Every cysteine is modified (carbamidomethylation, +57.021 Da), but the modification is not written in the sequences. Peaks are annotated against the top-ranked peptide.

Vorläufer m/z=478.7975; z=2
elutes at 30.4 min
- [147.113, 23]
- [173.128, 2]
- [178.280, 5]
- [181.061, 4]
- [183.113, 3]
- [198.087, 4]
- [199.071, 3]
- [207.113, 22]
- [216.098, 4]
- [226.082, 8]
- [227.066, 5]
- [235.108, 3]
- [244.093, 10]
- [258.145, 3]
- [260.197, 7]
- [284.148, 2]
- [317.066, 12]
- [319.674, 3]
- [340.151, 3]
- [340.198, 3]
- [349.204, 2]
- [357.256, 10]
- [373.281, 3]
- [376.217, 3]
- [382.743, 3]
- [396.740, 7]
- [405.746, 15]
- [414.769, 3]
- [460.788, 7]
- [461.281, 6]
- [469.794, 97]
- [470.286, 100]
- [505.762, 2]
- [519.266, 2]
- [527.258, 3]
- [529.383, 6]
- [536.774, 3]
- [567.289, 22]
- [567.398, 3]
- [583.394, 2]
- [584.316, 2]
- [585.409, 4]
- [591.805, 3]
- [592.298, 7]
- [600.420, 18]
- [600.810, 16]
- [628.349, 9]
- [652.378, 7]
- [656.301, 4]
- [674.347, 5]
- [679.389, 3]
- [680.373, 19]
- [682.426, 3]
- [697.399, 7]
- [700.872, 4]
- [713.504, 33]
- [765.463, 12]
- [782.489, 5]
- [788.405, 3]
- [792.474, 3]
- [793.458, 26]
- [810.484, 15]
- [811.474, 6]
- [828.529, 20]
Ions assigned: p-NH3²⁺ at 470.286; p-H2O²⁺ at 469.794; y6 at 713.504; b7-NH3 at 793.458; y1 at 147.113; b5-NH3 at 567.289; y7 at 828.529; b6-NH3 at 680.373; y5 at 600.420; b7²⁺ at 405.746; b7 at 810.484; y6²⁺ at 357.256; b2 at 244.093; b2-H2O at 226.082; y2 at 260.197; b7-H2O²⁺ at 396.740; b6 at 697.399; y4 at 529.383; a7 at 782.489; b2-NH3 at 227.066; a2 at 216.098; b3-NH3 at 340.151; b6-H2O²⁺ at 340.198; b7-H2O at 792.474; b6-H2O at 679.389; y7²⁺ at 414.769; y3 at 373.281; b6²⁺ at 349.204; y5-NH3 at 583.394; b5-NH3²⁺ at 284.148; b5 at 584.316
ID: QDLARLLK
Match probability: 0.99
Mods: none
Calculated monoisotopic mass: 955.5815 Da
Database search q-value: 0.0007
Measured neutral mass: 955.580 Da

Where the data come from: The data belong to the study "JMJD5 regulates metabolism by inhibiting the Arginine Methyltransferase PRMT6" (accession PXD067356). The study covers Homo sapiens and Mus musculus. Sample conditions: genotype: JMJD5 catalytically dead mutant. The sample was digested using trypsin. Fragmentation: HCD; instrument: Orbitrap Fusion Lumos.